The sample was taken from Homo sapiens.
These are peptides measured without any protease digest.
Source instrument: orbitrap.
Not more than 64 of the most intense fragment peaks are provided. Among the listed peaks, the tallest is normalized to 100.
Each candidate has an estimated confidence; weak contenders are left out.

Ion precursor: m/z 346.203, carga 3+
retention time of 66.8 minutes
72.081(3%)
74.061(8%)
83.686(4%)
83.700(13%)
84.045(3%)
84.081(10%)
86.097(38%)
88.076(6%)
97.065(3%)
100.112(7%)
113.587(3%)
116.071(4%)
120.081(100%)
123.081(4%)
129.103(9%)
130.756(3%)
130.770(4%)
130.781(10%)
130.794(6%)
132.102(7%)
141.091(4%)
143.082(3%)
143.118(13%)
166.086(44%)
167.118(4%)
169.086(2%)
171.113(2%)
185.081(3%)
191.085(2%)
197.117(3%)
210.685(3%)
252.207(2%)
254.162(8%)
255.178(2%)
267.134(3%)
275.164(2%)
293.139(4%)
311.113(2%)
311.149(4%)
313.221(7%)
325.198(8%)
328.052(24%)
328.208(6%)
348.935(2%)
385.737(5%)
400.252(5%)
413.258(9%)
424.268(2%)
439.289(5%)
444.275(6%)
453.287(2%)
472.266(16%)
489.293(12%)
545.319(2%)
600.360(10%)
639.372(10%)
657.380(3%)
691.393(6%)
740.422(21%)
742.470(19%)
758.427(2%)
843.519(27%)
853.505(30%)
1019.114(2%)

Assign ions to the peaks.
imm T (74.06); imm K-NH3 (84.08); imm L/I (86.10); imm F (120.08); internal GL-CO (143.12); y1 (166.09); internal GL (171.11); b2 (254.16); y2 (267.13); b3 (325.20); b7 2+ (385.74); internal KGLT (400.25); a4 (444.28); b4 (472.27); b5 (600.36); b6-H2O (639.37); b6 (657.38); b8-H2O (853.51)

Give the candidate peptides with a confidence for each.
RPAFKGLTF
Posterior probability: 99%
Other candidates: nothing close

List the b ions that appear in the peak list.
b2, b3, b4, b5, b6 and b7.

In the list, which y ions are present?
y1 and y2.